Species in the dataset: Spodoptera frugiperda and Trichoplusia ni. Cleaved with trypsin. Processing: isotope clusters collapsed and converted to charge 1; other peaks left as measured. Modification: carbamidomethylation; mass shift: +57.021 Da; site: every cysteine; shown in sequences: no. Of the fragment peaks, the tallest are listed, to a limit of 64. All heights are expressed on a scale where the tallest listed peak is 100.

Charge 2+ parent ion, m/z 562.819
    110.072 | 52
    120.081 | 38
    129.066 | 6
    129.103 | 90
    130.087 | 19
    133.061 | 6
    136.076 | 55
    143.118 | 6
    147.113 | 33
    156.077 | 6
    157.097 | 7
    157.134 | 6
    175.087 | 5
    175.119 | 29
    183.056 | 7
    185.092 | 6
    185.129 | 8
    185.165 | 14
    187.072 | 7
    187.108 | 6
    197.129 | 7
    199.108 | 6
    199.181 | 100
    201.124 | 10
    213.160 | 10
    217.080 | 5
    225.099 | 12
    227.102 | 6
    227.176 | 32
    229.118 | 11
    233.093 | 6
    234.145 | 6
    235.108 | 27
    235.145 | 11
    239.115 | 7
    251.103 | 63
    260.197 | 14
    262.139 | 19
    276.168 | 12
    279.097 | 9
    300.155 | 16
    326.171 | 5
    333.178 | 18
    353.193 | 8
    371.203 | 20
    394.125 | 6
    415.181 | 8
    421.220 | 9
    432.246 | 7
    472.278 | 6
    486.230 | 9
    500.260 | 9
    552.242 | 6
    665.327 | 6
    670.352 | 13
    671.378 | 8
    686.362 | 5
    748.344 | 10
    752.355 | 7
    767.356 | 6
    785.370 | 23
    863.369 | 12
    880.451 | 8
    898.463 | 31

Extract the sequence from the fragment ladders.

The precursor has m/z 562.819 and charge 2+, which gives a neutral mass of 1123.623 Da.

y series read C-terminus first; origin at water plus a proton (19.018):
y1 147.113: +128.095 = K
y2 234.145: +87.032 = S
y3 371.203: +137.058 = H
y4 486.230: +115.027 = D
y6 670.352: +184.122 = possibly A + L/I (order not shown)
y7 785.370: +115.018 = D
y8 898.463: +113.093 = L/I
From the final y ion to the whole peptide (MH+): 226.17 = maybe L/I + L/I

Putting the steps together: <226.17>LD<184.122>DHSK. This is not a full sequence. L = Leu or Ile.

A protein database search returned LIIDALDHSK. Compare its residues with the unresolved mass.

226.17: LI, 226.168 by calculation
184.122: AL, 184.121 by calculation
Peptide mass: 1123.624 Da (calculated).

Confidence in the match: confident, 99%
Peak assignments:
y1 147.11
y2 234.15
y3 371.20
y4 486.23
y6 670.35
y7 785.37
y8 898.46
b2 227.18
y1-H2O 129.10
y1-NH3 130.09
y3-H2O 353.19
y8-H2O 880.45
a2 199.18
int. IDA 300.16
int. DALD 415.18
immonium H 110.07